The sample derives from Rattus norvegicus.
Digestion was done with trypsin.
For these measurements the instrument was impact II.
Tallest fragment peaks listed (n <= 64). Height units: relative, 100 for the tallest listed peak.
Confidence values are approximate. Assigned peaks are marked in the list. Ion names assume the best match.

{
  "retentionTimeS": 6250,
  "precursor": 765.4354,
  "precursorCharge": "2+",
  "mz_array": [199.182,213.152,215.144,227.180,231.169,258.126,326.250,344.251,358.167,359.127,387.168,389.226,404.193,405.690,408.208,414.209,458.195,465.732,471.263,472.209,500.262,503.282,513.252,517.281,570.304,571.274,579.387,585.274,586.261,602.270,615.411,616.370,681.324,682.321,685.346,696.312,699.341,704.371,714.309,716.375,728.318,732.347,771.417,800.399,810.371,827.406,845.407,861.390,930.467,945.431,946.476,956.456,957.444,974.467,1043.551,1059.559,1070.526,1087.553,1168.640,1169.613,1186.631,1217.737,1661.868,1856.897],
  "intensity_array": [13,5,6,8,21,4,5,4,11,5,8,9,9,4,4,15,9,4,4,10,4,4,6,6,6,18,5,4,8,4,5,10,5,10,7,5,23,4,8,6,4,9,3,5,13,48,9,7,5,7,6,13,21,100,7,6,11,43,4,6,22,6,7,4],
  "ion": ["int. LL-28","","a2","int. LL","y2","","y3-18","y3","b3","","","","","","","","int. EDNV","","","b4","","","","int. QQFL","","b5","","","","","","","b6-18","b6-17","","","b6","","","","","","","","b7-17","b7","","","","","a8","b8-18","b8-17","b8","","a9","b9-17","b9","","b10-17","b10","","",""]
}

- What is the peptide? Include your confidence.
  IEDNVQQFLVLLV
Est. probability: 99%

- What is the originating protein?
  Collagen alpha-3(VI) chain (Col6a3, A0A8I6AHL9), residues 936 to 948; number of other genes with the same peptide: 1.

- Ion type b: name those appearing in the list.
  b3, b4, b5, b6, b7, b8, b9 and b10.

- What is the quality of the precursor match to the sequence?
  The deviation from the calculated m/z of 765.4323 is +4.0 ppm.